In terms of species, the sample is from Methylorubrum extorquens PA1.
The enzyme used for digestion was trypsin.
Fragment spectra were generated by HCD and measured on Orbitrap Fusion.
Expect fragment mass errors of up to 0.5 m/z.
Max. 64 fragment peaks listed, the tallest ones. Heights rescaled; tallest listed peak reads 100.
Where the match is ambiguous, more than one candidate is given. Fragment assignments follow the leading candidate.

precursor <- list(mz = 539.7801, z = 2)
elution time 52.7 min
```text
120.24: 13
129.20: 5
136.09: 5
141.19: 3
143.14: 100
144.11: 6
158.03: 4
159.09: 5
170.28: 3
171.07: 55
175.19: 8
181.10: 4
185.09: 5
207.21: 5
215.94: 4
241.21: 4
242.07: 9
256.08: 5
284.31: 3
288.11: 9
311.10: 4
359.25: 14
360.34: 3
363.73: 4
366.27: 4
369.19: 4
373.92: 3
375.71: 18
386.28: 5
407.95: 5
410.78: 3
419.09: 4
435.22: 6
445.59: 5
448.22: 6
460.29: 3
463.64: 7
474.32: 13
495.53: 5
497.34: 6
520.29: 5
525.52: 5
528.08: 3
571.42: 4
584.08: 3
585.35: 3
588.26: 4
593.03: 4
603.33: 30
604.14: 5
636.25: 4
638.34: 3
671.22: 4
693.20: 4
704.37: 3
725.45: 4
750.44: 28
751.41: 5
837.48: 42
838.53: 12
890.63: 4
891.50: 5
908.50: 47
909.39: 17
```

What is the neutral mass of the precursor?
First m/z − 1.00728, then × 2: 1077.546 Da.

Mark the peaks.
  175.19 y_1
  288.11 y_2
  359.25 y_3
  474.32 y_4
  603.33 y_5
  750.44 y_6
  375.71 y_6 2+
  837.48 y_7
  908.50 y_8
  171.07 b_2
  242.07 b_3
  585.35 y_5-H2O
  891.50 y_8-NH3
  143.14 a_2
  120.24 F immonium
  360.34 y_3 isotope
  604.14 y_5 isotope
  751.41 y_6 isotope
  838.53 y_7 isotope
  909.39 y_8 isotope

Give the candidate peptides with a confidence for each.
AVASFEDALR (99%)

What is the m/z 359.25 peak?
m/z 359.25 is labelled y_3, which refers to the last 3 residues (ALR), charge 1+.

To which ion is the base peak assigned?
m/z 143.14 is due to a_2, that is, the first 2 residues (AV), charge 1+, minus CO.